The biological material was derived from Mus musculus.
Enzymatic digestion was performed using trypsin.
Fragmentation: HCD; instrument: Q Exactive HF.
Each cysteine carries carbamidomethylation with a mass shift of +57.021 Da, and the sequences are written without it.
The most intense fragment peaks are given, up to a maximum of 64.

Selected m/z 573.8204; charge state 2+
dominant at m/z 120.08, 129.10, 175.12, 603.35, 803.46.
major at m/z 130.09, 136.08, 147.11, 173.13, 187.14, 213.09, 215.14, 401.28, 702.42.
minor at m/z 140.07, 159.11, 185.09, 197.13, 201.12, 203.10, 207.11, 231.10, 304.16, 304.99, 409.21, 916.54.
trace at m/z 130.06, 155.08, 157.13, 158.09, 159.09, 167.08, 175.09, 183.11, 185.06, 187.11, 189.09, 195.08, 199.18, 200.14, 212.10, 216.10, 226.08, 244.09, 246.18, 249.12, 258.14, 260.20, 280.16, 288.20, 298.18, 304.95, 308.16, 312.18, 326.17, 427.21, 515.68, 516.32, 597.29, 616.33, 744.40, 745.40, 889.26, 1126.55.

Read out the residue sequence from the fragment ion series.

Precursor record: m/z 573.8204 | charge 2+ | neutral mass 1145.626 Da.

y ions in order from the C-terminus, measured from water plus a proton (19.018):
y1 175.12: +156.10 = R
y2 288.20: +113.08 = L/I
y3 401.28: +113.08 = L/I
y4 516.32: +115.04 = D
y5 603.35: +87.03 = S
y6 702.42: +99.07 = V
y7 803.46: +101.04 = T
y8 916.54: +113.08 = L/I
From: last y ion; to: whole peptide (MH+); difference: 230.09 = a gap, perhaps E + T, or M + V

These singly charged ions give only part of the sequence: <230.09>LTVSDLLR. Each L may be isoleucine.

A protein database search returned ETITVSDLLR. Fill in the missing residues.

- ET: calculated 230.090, observed 230.09
Peptide mass: 1145.629 Da (calculated).

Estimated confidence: 0.99
Marked peaks: y1-NH3 at 158.09, y1 at 175.12, a2 at 203.10, b2-H2O at 213.09, b2 at 231.10, y2 at 288.20, b3-H2O at 326.17, y3 at 401.28, b4-H2O at 427.21, y4 at 516.32, y5 at 603.35, y6 at 702.42, y7 at 803.46, y8 at 916.54